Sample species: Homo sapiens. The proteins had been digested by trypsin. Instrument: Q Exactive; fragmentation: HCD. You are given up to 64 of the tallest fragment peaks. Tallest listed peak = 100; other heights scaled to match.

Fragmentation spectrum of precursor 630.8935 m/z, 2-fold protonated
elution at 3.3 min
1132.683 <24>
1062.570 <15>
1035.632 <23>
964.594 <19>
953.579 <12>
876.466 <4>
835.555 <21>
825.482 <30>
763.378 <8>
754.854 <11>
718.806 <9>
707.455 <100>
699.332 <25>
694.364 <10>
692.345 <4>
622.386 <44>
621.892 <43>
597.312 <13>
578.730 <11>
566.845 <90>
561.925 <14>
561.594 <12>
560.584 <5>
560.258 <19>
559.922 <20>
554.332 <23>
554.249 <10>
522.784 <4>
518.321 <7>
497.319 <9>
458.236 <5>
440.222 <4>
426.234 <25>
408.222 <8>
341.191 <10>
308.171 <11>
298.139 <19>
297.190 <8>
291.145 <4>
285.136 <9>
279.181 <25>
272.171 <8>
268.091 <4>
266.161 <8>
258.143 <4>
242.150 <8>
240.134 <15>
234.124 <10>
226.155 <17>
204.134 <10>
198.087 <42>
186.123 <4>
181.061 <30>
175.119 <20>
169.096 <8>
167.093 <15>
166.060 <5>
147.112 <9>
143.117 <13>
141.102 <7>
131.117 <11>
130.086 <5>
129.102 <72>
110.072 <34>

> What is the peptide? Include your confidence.
KPAEKPLPKPR (0.99)

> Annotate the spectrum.
int. PA-CO at 141.102; int. PA at 169.096; y1+ at 175.119; b2+ at 226.155; int. EK-H2O at 240.134; int. EK at 258.143; y2+ at 272.171; b3-H2O+ at 279.181; b3+ at 297.190; int. PAE at 298.139; b4-H2O+ at 408.222; b4+ at 426.234; y4+ at 497.319; y9++ at 518.321; b5+ at 554.332; y10++ at 566.845; parent-H2O++ at 621.892; y6+ at 707.455; y7+ at 835.555; y8+ at 964.594; y9+ at 1035.632; y10+ at 1132.683

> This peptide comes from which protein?
Hepatoma-derived growth factor-related protein 2 (HDGFL2, Q7Z4V5), residues 278 to 288.

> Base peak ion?
The annotation at m/z 707.455 is y6+, which stands for the last 6 residues (PLPKPR), charge 1+.

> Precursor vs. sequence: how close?
theoretical_mz=630.8930; error=+0.8 ppm.

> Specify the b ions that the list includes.
b2, b3, b4 and b5.